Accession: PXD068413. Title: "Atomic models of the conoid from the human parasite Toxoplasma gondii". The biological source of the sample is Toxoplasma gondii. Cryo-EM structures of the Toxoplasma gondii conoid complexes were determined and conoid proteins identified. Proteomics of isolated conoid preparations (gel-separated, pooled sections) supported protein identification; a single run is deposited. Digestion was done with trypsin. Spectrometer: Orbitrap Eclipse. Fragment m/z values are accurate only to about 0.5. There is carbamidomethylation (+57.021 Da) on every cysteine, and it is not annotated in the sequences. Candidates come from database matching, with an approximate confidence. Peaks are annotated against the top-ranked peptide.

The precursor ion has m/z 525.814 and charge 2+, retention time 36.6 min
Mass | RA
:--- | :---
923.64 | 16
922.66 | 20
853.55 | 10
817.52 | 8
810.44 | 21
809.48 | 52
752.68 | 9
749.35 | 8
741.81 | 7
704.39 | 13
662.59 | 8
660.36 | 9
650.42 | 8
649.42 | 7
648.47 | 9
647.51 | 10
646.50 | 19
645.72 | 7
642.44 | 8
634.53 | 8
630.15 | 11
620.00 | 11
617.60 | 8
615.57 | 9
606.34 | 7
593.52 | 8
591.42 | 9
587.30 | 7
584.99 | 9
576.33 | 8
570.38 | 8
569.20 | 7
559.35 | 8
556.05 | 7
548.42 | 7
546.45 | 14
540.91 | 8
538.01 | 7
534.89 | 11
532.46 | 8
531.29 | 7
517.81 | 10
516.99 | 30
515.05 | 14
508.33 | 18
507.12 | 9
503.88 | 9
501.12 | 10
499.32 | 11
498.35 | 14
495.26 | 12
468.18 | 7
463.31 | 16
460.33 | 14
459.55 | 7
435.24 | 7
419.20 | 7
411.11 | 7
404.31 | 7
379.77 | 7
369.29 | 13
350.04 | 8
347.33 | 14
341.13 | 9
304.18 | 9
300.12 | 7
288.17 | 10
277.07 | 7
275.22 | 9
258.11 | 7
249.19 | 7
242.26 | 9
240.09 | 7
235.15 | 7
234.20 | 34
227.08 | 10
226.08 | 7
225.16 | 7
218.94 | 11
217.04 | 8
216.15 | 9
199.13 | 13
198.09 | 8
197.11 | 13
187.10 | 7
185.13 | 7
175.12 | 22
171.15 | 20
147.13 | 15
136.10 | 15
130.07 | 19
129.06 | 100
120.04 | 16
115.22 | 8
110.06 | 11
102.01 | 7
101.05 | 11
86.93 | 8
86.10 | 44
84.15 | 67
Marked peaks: imm L/I = 86.10, a(1) = 101.05, y(1)-H2O = 129.06, imm Y = 136.10, y(1) = 147.13, y(2)-H2O = 216.15, b(2)-NH3 = 225.16, y(2) = 234.20, b(2) = 242.26, y(5) 2+ = 288.17, y(3) = 347.33, y(4) = 460.33, precursor-H2O 2+ = 516.99, b(5) = 591.42, y(6) = 646.50, y(6) isotope = 647.51, b(6) = 704.39, y(7) = 809.48, y(7) isotope = 810.44, b(7) = 817.52, y(8) = 922.66
What it could be: {"KLYADILSK": "99%"}
PTMs: none
Chemical formula: C49H83N11O14
Theoretical neutral mass: 1049.6121 Da
Share of listed intensity explained: 36%
Bonds covered: 8 of 8
Protein's organism: Toxoplasma gondii
Measured neutral mass: 1049.613 Da
Order taken from the database: none